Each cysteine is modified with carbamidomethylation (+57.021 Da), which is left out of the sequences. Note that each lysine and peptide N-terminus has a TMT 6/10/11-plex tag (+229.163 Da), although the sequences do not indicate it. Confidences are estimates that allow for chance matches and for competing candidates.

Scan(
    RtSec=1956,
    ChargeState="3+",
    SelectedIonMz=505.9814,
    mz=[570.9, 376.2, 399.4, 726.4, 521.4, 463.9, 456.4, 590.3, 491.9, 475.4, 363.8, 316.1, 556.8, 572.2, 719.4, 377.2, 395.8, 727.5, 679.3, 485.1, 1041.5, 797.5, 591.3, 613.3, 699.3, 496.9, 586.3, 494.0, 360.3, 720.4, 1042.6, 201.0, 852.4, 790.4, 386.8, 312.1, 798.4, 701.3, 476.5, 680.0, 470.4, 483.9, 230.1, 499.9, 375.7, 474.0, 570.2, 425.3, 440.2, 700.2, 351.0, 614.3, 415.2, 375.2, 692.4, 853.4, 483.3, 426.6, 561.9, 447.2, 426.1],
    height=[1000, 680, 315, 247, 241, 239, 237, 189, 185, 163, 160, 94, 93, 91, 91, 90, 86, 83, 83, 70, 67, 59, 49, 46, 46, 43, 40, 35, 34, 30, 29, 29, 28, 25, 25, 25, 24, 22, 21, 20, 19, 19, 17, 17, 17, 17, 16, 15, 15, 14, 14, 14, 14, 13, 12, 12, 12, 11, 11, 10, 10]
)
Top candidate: LAAAGIAEDVK, 0.99
Elemental formula: C62[13C]8H120N14[15N]2O20 | Intensity explained: 74% | Bond coverage: 6 of 10 | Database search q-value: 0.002 | Taxon: Escherichia coli | Cleavage: one end was not made by the enzyme | Order not fixed by the main ion series: L1-G5
Fragment ions:
- 570.9: b10++
- 376.2: y1
- 399.4: b7++
- 726.4: b6
- 521.4: b9++
- 463.9: b8++
- 590.3: y3
- 475.4: y2
- 363.8: b6++
- 719.4: y4
- 377.2: y1 13C
- 395.8: y5++
- 727.5: b6 13C
- 1041.5: b9
- 797.5: b7
- 591.3: y3 13C
- 613.3: b5
- 360.3: y4++
- 720.4: y4 13C
- 1042.6: b9 13C
- 790.4: y5
- 386.8: y5-H2O++
- 798.4: b7 13C
- 701.3: y4-H2O
- 476.5: y2 13C
- 614.3: b5 13C

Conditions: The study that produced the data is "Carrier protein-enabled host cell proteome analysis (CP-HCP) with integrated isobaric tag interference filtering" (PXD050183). Species of origin: Escherichia coli. Recorded for this sample: strain: DH5-alpha; material: cell lysate digest; medium: LB broth. Protease for the digest: trypsin. The mass spectrometer used was Orbitrap Fusion, with CID as the fragmentation method. Fragment masses are of low resolution, good to about 0.5 m/z.